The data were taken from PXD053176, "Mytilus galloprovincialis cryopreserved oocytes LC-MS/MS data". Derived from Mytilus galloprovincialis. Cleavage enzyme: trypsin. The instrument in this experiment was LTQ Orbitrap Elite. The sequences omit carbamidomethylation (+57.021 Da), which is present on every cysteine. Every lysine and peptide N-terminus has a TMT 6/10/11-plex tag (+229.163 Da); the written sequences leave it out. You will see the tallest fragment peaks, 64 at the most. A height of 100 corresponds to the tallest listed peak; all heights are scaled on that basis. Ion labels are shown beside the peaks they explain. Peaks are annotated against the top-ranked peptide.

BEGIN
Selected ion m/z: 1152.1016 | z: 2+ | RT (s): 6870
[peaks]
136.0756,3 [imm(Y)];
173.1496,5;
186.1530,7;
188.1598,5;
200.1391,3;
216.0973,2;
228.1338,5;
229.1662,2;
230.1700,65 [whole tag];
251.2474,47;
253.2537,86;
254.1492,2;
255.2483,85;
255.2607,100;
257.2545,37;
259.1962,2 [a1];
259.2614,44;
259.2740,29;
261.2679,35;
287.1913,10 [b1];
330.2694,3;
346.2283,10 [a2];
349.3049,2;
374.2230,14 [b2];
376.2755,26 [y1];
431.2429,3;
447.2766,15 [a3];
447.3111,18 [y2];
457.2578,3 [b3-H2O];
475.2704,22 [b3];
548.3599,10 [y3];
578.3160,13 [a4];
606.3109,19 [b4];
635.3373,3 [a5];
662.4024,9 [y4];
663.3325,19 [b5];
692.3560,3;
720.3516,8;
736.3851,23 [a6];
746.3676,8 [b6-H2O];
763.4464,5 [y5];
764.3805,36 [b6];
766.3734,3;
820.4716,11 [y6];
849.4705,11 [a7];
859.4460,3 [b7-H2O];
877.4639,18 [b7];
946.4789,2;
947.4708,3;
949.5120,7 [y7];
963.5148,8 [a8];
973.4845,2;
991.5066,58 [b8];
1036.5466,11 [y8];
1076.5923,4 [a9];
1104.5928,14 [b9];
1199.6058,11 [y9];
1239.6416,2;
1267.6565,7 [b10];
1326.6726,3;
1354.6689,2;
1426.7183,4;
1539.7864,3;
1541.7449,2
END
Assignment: GSTMGTLNIYSEGTNTAK [0.99]
Calculated mass: 2302.1881 Da | Precursor mass error: +0.3 ppm